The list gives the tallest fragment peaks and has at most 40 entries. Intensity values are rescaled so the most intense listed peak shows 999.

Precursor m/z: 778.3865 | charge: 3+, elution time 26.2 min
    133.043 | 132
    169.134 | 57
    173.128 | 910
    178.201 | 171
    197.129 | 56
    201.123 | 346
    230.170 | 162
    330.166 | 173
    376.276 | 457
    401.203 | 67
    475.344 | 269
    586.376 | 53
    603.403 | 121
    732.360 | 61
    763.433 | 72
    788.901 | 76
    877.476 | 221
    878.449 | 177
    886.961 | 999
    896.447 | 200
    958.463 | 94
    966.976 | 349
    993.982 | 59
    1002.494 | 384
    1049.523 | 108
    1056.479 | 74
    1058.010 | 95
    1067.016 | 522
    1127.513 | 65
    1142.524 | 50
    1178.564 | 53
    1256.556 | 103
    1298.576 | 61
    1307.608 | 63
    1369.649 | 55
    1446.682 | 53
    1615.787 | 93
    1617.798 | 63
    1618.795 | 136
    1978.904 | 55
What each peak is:
133.043: imm(C(cam))
169.134: int. PV-CO
173.128: a2
197.129: int. PV
201.123: b2
230.170: intact tag
330.166: b3
376.276: y1
401.203: b4
475.344: y2
586.376: y3-NH3
603.403: y3
732.360: y10(2+)
763.433: y4
788.901: y11(2+)
877.476: y5
878.449: y13-NH3(2+)
886.961: y13(2+)
958.463: y14-NH3(2+)
966.976: y14(2+)
993.982: y15-NH3(2+)
1002.494: y15(2+)
1049.523: y7
1058.010: y16-H2O(2+)
1067.016: y16(2+)
1178.564: y8
1307.608: y9
1446.682: y10-NH3
Possible peptides:
1) TVEAC[+57.0215]PVIREEGDNC[+57.0215]QVK[+229.1629] 99%
Chemical formula: C93[13C]4H162N27[15N]O34S2 | Theoretical neutral mass: 2332.1354 Da | Intensity explained: 85% | Backbone bonds with an ion: 14 of 17 | Precursor neutral mass: 2332.138 Da

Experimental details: Species sampled: Mus musculus. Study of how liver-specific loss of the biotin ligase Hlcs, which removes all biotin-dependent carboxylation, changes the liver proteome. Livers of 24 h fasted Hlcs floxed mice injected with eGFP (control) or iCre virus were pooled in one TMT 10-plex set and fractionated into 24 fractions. Sample details: run type: fraction series; material: liver; genotype: Hlcs floxed; time: 24 h fasted; tmt mix: eGFP-injected control and iCre-injected Hlcs liver knockout; fraction: 2. Enzymatic digestion was performed using trypsin. Instrument used: Orbitrap Fusion Lumos. Fragmentation used: HCD.